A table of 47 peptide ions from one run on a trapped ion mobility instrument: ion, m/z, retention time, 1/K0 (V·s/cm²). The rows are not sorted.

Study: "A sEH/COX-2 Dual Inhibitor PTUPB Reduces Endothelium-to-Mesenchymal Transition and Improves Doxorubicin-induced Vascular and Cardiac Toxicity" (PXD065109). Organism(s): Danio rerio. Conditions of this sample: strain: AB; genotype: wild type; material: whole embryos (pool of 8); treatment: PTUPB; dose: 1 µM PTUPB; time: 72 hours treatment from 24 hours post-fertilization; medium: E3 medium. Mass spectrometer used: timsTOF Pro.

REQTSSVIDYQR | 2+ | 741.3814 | 24.7 min | 0.951
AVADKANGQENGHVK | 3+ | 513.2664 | 16.4 min | 0.768
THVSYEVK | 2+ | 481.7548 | 20.9 min | 0.823
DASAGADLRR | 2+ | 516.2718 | 19.2 min | 0.841
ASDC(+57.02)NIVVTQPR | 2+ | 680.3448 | 27.5 min | 0.946
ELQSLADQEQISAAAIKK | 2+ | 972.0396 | 62.4 min | 1.172
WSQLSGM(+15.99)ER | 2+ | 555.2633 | 24.7 min | 0.836
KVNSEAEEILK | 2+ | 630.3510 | 27.8 min | 0.940
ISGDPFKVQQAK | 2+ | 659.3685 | 29.1 min | 0.934
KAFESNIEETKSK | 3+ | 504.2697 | 21.3 min | 0.761
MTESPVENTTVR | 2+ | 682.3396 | 25.9 min | 0.930
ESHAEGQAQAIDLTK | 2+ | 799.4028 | 26.3 min | 0.994
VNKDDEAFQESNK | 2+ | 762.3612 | 20.0 min | 0.974
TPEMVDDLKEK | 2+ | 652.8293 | 28.0 min | 0.943
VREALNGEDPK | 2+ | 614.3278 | 20.3 min | 0.912
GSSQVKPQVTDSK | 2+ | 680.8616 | 18.8 min | 0.944
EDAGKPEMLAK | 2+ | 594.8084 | 22.9 min | 0.920
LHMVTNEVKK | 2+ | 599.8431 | 21.9 min | 0.909
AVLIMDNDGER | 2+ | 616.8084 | 32.2 min | 0.898
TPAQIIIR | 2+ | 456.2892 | 32.7 min | 0.791
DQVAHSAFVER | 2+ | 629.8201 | 24.7 min | 0.919
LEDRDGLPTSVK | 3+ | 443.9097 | 27.1 min | 0.721
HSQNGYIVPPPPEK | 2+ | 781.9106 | 28.8 min | 0.972
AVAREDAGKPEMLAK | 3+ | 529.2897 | 23.5 min | 0.846
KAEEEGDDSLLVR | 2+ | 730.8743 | 28.1 min | 0.976
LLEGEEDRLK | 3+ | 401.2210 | 26.9 min | 0.725
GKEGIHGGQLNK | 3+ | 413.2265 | 17.6 min | 0.690
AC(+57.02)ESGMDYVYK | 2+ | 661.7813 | 29.4 min | 0.901
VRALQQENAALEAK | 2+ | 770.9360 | 26.1 min | 1.023
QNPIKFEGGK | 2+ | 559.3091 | 24.6 min | 0.836
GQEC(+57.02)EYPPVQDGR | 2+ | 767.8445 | 24.9 min | 0.952
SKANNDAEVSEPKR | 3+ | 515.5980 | 17.4 min | 0.802
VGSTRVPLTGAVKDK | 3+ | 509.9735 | 25.7 min | 0.783
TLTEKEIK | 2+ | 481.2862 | 20.5 min | 0.815
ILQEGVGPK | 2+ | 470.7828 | 25.0 min | 0.778
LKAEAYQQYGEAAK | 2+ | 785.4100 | 25.2 min | 1.007
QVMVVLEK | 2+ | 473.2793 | 34.0 min | 0.830
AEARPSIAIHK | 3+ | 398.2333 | 22.9 min | 0.707
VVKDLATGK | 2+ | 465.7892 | 19.6 min | 0.795
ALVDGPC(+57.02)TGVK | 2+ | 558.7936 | 27.8 min | 0.842
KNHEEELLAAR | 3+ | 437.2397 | 24.0 min | 0.733
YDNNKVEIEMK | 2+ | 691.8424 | 27.4 min | 0.981
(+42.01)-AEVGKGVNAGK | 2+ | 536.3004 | 22.0 min | 0.872
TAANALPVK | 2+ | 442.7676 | 25.6 min | 0.747
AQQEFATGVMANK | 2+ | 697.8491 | 30.4 min | 0.935
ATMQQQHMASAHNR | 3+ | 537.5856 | 17.5 min | 0.781
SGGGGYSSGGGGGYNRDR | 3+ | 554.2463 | 18.2 min | 0.776